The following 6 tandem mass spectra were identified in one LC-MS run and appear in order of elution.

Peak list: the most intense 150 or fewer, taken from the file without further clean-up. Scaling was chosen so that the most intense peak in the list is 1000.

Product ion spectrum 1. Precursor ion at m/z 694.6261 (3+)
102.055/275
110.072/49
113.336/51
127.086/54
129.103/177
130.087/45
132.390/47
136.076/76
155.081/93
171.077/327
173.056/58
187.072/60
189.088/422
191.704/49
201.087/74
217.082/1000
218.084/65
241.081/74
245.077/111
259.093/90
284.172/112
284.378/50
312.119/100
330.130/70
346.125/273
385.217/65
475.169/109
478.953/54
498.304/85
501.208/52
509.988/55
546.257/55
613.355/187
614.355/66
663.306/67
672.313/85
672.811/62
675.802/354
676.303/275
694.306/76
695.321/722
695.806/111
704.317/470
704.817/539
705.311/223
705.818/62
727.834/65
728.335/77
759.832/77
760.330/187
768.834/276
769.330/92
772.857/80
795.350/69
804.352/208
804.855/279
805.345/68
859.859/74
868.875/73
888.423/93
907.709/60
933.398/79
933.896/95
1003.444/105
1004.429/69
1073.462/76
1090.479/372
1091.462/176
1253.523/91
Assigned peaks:
284.172 → y(2) +HK
385.217 → y(3) +T
498.304 → y(4) +L
888.423 → y(7) +NEM[+15.9949]
1003.444 → y(8) +D
1090.479 → y(9) +S
675.802 → y(11) 2+ +PY
704.317 → y(12) 2+ +G
768.834 → y(13) 2+ +E
804.352 → y(14) 2+ +A
868.875 → y(15) 2+ +E
933.398 → y(16) 2+ +E
217.082 → b(2) +TD
346.125 → b(3) +E
475.169 → b(4) +E
129.103 → y(1)-H2O
130.087 → y(1)-NH3
1073.462 → y(9)-NH3
672.313 → y(12)-CH4SO 2+
759.832 → y(13)-H2O 2+
760.330 → y(13)-NH3 2+
795.350 → y(14)-H2O 2+
859.859 → y(15)-H2O 2+
189.088 → a(2)
127.086 → internal GP-CO
155.081 → internal GP
187.072 → internal EG
201.087 → internal EA
241.081 → internal EE-H2O
245.077 → internal DE
259.093 → internal EE
312.119 → internal EEA-H2O
330.130 → internal EEA
102.055 → imm. E
110.072 → imm. H
136.076 → imm. Y
218.084 → b(2) isotope
672.811 → y(12)-CH4SO 2+ isotope
676.303 → y(11) 2+ isotope
704.817 → y(12) 2+ isotope
769.330 → y(13) 2+ isotope
804.855 → y(14) 2+ isotope
933.896 → y(16) 2+ isotope
Putative IDs:
  TDEEAEGPYSDNEM[+15.9949]LTHK, 99%
Elemental formula: C85H128N22O37S
Monoisotopic mass: 2080.8531 Da
Species: Homo sapiens
Neutral mass: 2080.856 Da

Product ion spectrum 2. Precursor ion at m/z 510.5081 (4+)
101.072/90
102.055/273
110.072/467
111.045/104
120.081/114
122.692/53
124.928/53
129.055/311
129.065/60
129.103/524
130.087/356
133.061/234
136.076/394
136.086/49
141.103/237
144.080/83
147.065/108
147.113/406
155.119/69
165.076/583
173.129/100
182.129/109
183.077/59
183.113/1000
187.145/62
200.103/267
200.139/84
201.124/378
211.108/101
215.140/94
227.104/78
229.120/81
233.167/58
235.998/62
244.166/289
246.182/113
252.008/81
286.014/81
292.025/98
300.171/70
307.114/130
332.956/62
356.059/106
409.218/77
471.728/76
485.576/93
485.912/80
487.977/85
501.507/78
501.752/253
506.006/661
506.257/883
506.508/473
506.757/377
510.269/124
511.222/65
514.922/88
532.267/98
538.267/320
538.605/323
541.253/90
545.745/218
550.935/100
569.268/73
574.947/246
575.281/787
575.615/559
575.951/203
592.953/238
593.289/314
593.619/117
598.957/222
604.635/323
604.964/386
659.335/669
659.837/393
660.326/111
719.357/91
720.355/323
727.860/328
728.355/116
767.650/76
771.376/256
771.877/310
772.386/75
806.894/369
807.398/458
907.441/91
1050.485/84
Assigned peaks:
147.113 → y(1) +K
244.166 → y(2) +P
659.335 → y(11) 2+
727.860 → y(12) 2+ +H
485.576 → y(12) 3+
771.376 → y(13) 2+ +S
806.894 → y(14) 2+ +A
538.267 → y(14) 3+
604.635 → y(16) 3+ +AQ
129.103 → y(1)-H2O
130.087 → y(1)-NH3
719.357 → y(12)-NH3 2+
211.108 → b(2)-NH3
409.218 → b(4)-H2O
101.072 → a(1)
200.139 → a(2)
506.006 → prec-H2O 4+
506.257 → prec-NH3 4+
110.072 → imm. H
136.076 → imm. Y
485.912 → y(12) 3+ isotope
506.508 → prec-NH3 4+ isotope
506.757 → prec-NH3 4+ 2nd isotope
538.605 → y(14) 3+ isotope
604.964 → y(16) 3+ isotope
659.837 → y(11) 2+ isotope
728.355 → y(12) 2+ isotope
771.877 → y(13) 2+ isotope
807.398 → y(14) 2+ isotope
Putative IDs:
  QVAQASHSYRVYYNAGPK, 90%
Elemental formula: C91H135N27O27
Monoisotopic mass: 2038.0021 Da
Species: Homo sapiens
Neutral mass: 2038.003 Da

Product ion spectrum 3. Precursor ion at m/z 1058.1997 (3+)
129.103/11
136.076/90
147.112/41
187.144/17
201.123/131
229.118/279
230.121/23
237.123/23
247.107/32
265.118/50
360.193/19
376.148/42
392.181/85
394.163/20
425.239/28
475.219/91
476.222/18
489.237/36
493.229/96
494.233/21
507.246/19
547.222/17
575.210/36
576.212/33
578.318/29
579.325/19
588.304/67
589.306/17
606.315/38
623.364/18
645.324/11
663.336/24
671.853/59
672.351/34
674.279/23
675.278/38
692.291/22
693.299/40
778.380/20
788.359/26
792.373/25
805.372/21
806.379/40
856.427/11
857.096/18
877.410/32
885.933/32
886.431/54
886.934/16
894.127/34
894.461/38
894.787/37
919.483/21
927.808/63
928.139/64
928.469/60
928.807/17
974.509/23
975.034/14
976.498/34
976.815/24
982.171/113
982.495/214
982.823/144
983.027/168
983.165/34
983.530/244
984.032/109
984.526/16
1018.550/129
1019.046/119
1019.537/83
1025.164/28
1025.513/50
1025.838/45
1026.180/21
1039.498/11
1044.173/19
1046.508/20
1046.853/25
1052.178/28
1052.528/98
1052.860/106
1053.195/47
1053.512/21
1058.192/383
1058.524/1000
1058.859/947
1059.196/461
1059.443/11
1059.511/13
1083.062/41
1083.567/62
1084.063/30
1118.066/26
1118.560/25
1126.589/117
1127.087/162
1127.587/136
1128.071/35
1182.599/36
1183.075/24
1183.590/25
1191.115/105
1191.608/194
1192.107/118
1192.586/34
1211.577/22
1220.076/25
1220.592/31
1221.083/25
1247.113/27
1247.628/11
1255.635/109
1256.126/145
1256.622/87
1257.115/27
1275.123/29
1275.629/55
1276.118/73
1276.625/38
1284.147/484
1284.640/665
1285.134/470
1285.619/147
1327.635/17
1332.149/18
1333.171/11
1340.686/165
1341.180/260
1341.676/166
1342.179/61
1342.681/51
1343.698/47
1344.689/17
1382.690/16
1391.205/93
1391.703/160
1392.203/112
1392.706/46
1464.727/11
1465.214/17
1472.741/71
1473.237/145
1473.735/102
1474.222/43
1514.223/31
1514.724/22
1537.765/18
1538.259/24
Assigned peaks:
147.112 → y(1) +K
671.853 → y(11) 2+
983.027 → y(17) 2+
1018.550 → y(18) 2+ +A
1083.062 → y(19) 2+ +E
1126.589 → y(20) 2+ +S
1191.115 → y(21) 2+ +E
1255.635 → y(22) 2+ +E
1284.147 → y(23) 2+ +G
1340.686 → y(24) 2+ +L
1391.205 → y(25) 2+ +T
927.808 → y(25) 3+
1472.741 → y(26) 2+ +Y
229.118 → b(2) +VE
392.181 → b(3) +Y
493.229 → b(4) +T
606.315 → b(5) +L
663.336 → b(6) +G
792.373 → b(7) +E
129.103 → y(1)-H2O
974.509 → y(17)-NH3 2+
1118.066 → y(20)-NH3 2+
1182.599 → y(21)-NH3 2+
1247.113 → y(22)-NH3 2+
1275.123 → y(23)-H2O 2+
1275.629 → y(23)-NH3 2+
1332.149 → y(24)-NH3 2+
1382.690 → y(25)-NH3 2+
475.219 → b(4)-H2O
588.304 → b(5)-H2O
645.324 → b(6)-H2O
201.123 → a(2)
578.318 → a(5)
1052.178 → prec-H2O 3+
1052.528 → prec-NH3 3+
1058.192 → prec 3+
237.123 → internal YT-CO
247.107 → internal YT-H2O
265.118 → internal YT
376.148 → internal EYT-H2O
394.163 → internal EYT
507.246 → internal EYTL
623.364 → internal PGQRAL
136.076 → imm. Y
230.121 → b(2) isotope
476.222 → b(4)-H2O isotope
494.233 → b(4) isotope
579.325 → a(5) isotope
589.306 → b(5)-H2O isotope
672.351 → y(11) 2+ isotope
928.139 → y(25) 3+ isotope
928.469 → y(25) 3+ 2nd isotope
928.807 → y(25) 3+ 3rd isotope
983.530 → y(17) 2+ isotope
984.032 → y(17) 2+ 2nd isotope
984.526 → y(17) 2+ 3rd isotope
1019.046 → y(18) 2+ isotope
1052.860 → prec-NH3 3+ isotope
1053.195 → prec-NH3 3+ 2nd isotope
1058.524 → prec 3+ isotope
1058.859 → prec 3+ 2nd isotope
1059.196 → prec 3+ 3rd isotope
1083.567 → y(19) 2+ isotope
1084.063 → y(19) 2+ 2nd isotope
1118.560 → y(20)-NH3 2+ isotope
1127.087 → y(20) 2+ isotope
1127.587 → y(20) 2+ 2nd isotope
1191.608 → y(21) 2+ isotope
1192.107 → y(21) 2+ 2nd isotope
1256.126 → y(22) 2+ isotope
1256.622 → y(22) 2+ 2nd isotope
1257.115 → y(22) 2+ 3rd isotope
1284.640 → y(23) 2+ isotope
1285.134 → y(23) 2+ 2nd isotope
1341.180 → y(24) 2+ isotope
1341.676 → y(24) 2+ 2nd isotope
1342.179 → y(24) 2+ 3rd isotope
1391.703 → y(25) 2+ isotope
1392.203 → y(25) 2+ 2nd isotope
1392.706 → y(25) 2+ 3rd isotope
1473.237 → y(26) 2+ isotope
1473.735 → y(26) 2+ 2nd isotope
Putative IDs:
  VEYTLGEESEAPGQRALPSEELNRQLEK, 99%
Elemental formula: C135H218N38O50
Monoisotopic mass: 3171.5684 Da
Species: Homo sapiens
Neutral mass: 3171.577 Da

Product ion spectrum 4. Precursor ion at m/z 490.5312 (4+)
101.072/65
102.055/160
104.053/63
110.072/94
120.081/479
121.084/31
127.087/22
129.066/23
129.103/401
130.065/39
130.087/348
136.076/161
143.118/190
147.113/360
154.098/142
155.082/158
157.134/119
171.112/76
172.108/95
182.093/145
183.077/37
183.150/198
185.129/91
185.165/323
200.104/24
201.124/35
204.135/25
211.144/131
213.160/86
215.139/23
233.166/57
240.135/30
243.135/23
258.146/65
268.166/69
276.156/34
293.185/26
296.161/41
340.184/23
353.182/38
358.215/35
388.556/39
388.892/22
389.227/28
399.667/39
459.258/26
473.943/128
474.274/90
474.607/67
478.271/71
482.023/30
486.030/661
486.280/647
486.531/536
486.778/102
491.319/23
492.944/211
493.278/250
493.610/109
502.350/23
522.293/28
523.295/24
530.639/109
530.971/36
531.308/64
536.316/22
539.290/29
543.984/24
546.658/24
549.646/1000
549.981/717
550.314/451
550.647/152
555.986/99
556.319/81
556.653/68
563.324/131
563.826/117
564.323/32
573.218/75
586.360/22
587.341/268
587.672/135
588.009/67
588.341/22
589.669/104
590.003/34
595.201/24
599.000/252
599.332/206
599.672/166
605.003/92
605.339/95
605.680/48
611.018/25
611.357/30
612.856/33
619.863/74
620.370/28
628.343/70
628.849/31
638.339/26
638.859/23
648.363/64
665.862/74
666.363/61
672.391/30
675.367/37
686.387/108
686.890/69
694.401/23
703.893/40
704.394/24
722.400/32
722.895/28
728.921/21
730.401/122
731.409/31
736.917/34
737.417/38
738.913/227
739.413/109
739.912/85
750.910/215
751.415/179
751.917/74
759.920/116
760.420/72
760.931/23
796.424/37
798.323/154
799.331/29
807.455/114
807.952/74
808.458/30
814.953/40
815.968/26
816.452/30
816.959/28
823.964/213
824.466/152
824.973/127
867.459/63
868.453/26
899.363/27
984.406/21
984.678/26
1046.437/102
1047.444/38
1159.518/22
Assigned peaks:
147.113 → y(1) +K
276.156 → y(2) +E
522.293 → y(4) +VF
388.556 → y(9) 3+
738.913 → y(12) 2+ +ALE
492.944 → y(12) 3+
530.639 → y(13) 3+ +I
823.964 → y(14) 2+ +G
549.646 → y(14) 3+
587.341 → y(15) 3+ +I
611.018 → y(16) 3+ +A
200.104 → b(2) +QA
605.003 → b(16) 3+
129.103 → y(1)-H2O
130.087 → y(1)-NH3
258.146 → y(2)-H2O
638.339 → y(10)-NH3 2+
730.401 → y(12)-NH3 2+
814.953 → y(14)-H2O 2+
182.093 → b(2)-H2O
183.077 → b(2)-NH3
296.161 → b(3)-NH3
353.182 → b(4)-NH3
536.316 → b(6)-H2O
101.072 → a(1)
172.108 → a(2)
486.030 → prec-H2O 4+
486.280 → prec-NH3 4+
143.118 → internal IG-CO
157.134 → internal AI-CO
171.112 → internal IG
185.129 → internal AI
215.139 → internal LE-CO
243.135 → internal LE
102.055 → imm. E
120.081 → imm. F
121.084 → imm. F isotope
388.892 → y(9) 3+ isotope
389.227 → y(9) 3+ 2nd isotope
486.531 → prec-NH3 4+ isotope
486.778 → prec-NH3 4+ 2nd isotope
493.278 → y(12) 3+ isotope
493.610 → y(12) 3+ 2nd isotope
530.971 → y(13) 3+ isotope
531.308 → y(13) 3+ 2nd isotope
549.981 → y(14) 3+ isotope
550.314 → y(14) 3+ 2nd isotope
550.647 → y(14) 3+ 3rd isotope
587.672 → y(15) 3+ isotope
588.009 → y(15) 3+ 2nd isotope
588.341 → y(15) 3+ 3rd isotope
605.339 → b(16) 3+ isotope
611.357 → y(16) 3+ isotope
739.413 → y(12) 2+ isotope
739.912 → y(12) 2+ 2nd isotope
824.466 → y(14) 2+ isotope
824.973 → y(14) 2+ 2nd isotope
Putative IDs:
  QAIGIALETRRLDVFEK, 99%
Elemental formula: C87H147N25O26
Monoisotopic mass: 1958.0949 Da
Species: Homo sapiens
Neutral mass: 1958.096 Da

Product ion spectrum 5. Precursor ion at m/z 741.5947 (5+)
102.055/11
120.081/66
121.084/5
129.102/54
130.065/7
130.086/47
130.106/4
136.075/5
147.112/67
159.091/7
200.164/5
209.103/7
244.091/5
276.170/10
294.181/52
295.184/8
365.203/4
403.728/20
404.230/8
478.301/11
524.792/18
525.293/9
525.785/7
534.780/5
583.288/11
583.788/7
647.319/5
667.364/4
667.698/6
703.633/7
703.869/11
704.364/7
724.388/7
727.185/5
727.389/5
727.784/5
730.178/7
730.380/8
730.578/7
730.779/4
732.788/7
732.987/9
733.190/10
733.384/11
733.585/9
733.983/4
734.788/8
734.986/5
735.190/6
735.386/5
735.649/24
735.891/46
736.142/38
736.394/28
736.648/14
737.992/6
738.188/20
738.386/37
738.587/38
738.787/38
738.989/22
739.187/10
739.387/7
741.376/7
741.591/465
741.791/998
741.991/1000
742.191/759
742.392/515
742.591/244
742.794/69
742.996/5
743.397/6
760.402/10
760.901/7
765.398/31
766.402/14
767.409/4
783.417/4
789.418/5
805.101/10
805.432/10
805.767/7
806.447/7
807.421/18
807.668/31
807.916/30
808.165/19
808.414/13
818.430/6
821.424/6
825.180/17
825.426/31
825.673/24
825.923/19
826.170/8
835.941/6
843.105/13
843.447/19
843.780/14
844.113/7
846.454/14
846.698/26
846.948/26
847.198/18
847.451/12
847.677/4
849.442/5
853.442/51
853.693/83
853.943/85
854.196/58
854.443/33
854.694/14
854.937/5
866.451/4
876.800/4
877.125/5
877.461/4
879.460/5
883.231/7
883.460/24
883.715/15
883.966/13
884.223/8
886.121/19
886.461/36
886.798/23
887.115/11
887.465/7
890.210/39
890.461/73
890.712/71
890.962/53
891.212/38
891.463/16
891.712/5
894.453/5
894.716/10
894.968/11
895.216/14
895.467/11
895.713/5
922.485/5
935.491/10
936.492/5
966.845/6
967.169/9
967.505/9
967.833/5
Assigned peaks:
147.112 → y(1) +K
294.181 → y(2) +F
478.301 → y(4) +AI
806.447 → y(7) +GRD
403.728 → y(7) 2+
935.491 → y(8) +E
524.792 → y(9) 2+ +L
727.389 → y(31) 5+
209.103 → b(2) +AH
365.203 → b(3) +R
765.398 → b(7)
894.453 → b(8) +E
583.288 → b(10) 2+ +RD
647.319 → b(11) 2+ +Q
703.869 → b(12) 2+ +L
760.402 → b(13) 2+ +L
922.485 → b(16) 2+ +PNL
667.364 → b(17) 3+ +R
805.101 → b(21) 3+
843.105 → b(22) 3+ +N
886.121 → b(23) 3+ +E
966.845 → b(25) 3+ +LE
129.102 → y(1)-H2O
130.086 → y(1)-NH3
276.170 → y(2)-H2O
789.418 → y(7)-NH3
866.451 → a(8)
737.992 → prec-H2O 5+
738.188 → prec-NH3 5+
741.591 → prec 5+
102.055 → imm. E
120.081 → imm. F
159.091 → imm. W
121.084 → imm. F isotope
130.106 → y(1)-H2O isotope
295.184 → y(2) isotope
404.230 → y(7) 2+ isotope
525.293 → y(9) 2+ isotope
583.788 → b(10) 2+ isotope
667.698 → b(17) 3+ isotope
738.386 → prec-NH3 5+ isotope
738.587 → prec-NH3 5+ 2nd isotope
738.787 → prec-NH3 5+ 3rd isotope
741.791 → prec 5+ isotope
741.991 → prec 5+ 2nd isotope
742.191 → prec 5+ 3rd isotope
760.901 → b(13) 2+ isotope
766.402 → b(7) isotope
767.409 → b(7) 2nd isotope
805.432 → b(21) 3+ isotope
805.767 → b(21) 3+ 2nd isotope
843.447 → b(22) 3+ isotope
843.780 → b(22) 3+ 2nd isotope
844.113 → b(22) 3+ 3rd isotope
886.461 → b(23) 3+ isotope
886.798 → b(23) 3+ 2nd isotope
936.492 → y(8) isotope
Putative IDs:
  AHRLSAEERDQLLPNLRAVGWNELEGRDAIFK, 99%
Elemental formula: C162H259N51O49
Monoisotopic mass: 3702.9343 Da
Species: Homo sapiens
Neutral mass: 3702.937 Da

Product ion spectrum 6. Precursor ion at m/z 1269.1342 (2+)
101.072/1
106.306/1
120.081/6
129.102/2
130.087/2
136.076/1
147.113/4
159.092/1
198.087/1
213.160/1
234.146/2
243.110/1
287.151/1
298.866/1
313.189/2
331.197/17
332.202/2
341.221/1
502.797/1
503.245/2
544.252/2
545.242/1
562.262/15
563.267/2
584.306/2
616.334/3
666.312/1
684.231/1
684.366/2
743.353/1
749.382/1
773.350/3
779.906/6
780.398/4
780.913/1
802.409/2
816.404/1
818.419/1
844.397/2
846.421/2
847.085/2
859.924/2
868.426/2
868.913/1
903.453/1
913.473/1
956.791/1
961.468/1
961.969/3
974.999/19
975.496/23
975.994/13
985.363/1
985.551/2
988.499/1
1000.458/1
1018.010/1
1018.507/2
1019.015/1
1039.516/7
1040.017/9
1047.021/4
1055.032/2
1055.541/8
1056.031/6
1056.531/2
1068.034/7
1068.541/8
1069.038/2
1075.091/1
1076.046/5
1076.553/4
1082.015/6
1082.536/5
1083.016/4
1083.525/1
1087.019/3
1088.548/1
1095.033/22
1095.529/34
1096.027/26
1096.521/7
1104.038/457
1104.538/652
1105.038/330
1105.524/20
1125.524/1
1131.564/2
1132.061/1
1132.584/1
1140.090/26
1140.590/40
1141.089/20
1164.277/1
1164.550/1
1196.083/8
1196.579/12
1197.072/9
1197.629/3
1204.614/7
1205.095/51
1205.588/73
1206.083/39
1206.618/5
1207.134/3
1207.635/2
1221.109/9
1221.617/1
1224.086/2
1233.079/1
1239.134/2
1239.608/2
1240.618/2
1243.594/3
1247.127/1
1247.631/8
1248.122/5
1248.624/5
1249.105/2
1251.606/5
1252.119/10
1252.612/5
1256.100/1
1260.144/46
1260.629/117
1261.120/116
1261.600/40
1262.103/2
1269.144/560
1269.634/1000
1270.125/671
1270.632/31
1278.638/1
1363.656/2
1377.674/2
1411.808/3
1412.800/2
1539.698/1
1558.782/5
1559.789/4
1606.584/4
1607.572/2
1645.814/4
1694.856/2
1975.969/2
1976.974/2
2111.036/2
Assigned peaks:
147.113 → y(1) +K
234.146 → y(2) +S
331.197 → y(3) +P
503.245 → y(5) +GD
616.334 → y(6) +L
802.409 → y(7) +W
903.453 → y(8) +T
988.499 → y(17) 2+
1140.090 → y(19) 2+ +FR
1204.614 → y(20) 2+ +E
562.262 → b(4)
773.350 → b(6) +PN
844.397 → b(7) +A
1260.629 → b(10) +PYR
868.426 → b(14) 2+
961.468 → b(15) 2+ +W
1018.010 → b(16) 2+ +L
1104.038 → b(18) 2+ +GD
1196.083 → b(20) 2+ +PS
129.102 → y(1)-H2O
130.087 → y(1)-NH3
313.189 → y(3)-H2O
1131.564 → y(19)-NH3 2+
544.252 → b(4)-H2O
545.242 → b(4)-NH3
1243.594 → b(10)-NH3
859.924 → b(14)-NH3 2+
1095.033 → b(18)-H2O 2+
1095.529 → b(18)-NH3 2+
816.404 → a(7)
1260.144 → prec-H2O 2+
120.081 → imm. F
136.076 → imm. Y
159.092 → imm. W
332.202 → y(3) isotope
563.267 → b(4) isotope
1018.507 → b(16) 2+ isotope
1019.015 → b(16) 2+ 2nd isotope
1096.027 → b(18)-NH3 2+ isotope
1096.521 → b(18)-NH3 2+ 2nd isotope
1104.538 → b(18) 2+ isotope
1105.038 → b(18) 2+ 2nd isotope
1132.061 → y(19)-NH3 2+ isotope
1140.590 → y(19) 2+ isotope
1141.089 → y(19) 2+ 2nd isotope
1196.579 → b(20) 2+ isotope
1197.072 → b(20) 2+ 2nd isotope
Putative IDs:
  EEFRPNAPYRIFNTWLGDPSK, 90%
Elemental formula: C117H169N31O33
Monoisotopic mass: 2536.2499 Da
Species: Homo sapiens
Neutral mass: 2536.254 Da

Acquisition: Sample from Homo sapiens. Conditions of this sample: method: Q Exactive, LC-MS/MS. The proteins underwent trypsin digestion. Ions fragmented via HCD.